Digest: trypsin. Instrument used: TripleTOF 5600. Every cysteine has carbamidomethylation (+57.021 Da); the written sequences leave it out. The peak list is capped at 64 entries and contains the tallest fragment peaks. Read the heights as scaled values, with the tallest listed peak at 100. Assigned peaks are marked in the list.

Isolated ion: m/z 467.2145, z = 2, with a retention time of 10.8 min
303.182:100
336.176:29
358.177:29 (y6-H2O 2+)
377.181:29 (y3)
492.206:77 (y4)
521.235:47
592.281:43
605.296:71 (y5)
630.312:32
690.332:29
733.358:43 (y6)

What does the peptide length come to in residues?
It contains 8 residues.

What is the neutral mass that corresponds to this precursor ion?
With 1.00728 as the proton mass, (m/z − 1.00728) × 2 = 932.414 Da.

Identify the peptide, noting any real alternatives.
AEQLDSDR, probability 99%

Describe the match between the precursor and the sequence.
Since the calculated m/z is 467.2172, the error works out to -5.9 ppm.

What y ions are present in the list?
y3, y4, y5 and y6.